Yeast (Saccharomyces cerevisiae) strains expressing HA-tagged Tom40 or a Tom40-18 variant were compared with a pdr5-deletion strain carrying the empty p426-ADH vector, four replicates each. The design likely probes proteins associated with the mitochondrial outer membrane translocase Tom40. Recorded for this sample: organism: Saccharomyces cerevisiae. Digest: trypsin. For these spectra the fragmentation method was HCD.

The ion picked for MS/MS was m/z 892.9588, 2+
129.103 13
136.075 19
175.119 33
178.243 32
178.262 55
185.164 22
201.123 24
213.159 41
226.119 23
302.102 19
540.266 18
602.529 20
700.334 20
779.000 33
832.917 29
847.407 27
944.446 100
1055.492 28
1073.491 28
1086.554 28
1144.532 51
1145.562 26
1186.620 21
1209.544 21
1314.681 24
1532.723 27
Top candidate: VLLDSLAEPFFENYK 90%
Formula: C85H125N17O25; Monoisotopic mass: 1783.9033 Da; Explained intensity: 48%; Backbone bonds with an ion: 6 of 14; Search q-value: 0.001; Observed mass: 1783.903 Da; Order not shown by the fragments: V1-L2, L3-L6, F11-K15
Peaks accounted for:
y(5): 700.334
y(6): 847.407
y(7): 944.446
y(8): 1073.491
y(9): 1144.532
b(2): 213.159
y(1)-18: 129.103
y(8)-18: 1055.492
a(2): 185.164
int SL: 201.123
Imm-Y: 136.075